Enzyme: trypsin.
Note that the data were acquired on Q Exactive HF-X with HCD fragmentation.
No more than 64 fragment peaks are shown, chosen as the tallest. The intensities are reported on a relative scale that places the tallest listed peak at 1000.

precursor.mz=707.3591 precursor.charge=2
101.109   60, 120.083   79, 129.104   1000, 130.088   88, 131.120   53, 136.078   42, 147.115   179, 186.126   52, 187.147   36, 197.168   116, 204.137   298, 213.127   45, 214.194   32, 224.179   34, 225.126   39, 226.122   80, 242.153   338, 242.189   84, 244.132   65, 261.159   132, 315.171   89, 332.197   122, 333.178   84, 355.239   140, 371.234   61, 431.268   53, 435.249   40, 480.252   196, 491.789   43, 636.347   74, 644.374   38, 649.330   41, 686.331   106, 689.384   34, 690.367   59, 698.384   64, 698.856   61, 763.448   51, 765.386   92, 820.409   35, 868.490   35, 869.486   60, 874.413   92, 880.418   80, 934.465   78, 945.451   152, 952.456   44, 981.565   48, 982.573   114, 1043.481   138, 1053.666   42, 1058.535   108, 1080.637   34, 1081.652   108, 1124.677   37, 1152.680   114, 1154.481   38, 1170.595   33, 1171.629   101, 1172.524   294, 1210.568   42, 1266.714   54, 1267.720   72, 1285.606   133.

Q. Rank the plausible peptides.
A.
#1 KIEYDEGVFEGK	99%

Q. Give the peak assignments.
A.
147.115	y1
204.137	y2
333.178	y3
480.252	y4
636.347	y6
765.386	y7
880.418	y8
1043.481	y9
1172.524	y10
1285.606	y11
242.189	b2
371.234	b3
649.330	b5
934.465	b8
1210.568	b10
129.104	y1-H2O
130.088	y1-NH3
186.126	y2-H2O
315.171	y3-H2O
224.179	b2-H2O
101.109	a1
214.194	a2
120.083	immonium F
136.078	immonium Y

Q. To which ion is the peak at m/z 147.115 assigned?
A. That's y1 at m/z 147.115, in other words the last residue (K), charge 1+.

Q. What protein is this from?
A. Diacylglycerol kinase (MX635_03745, A0AAW8R768, Carnobacterium divergens), residues 179 to 190; number of other genes with the same peptide: 1.

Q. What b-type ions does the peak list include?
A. b2, b3, b5, b8 and b10.

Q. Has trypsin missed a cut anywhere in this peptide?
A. 1, after K1.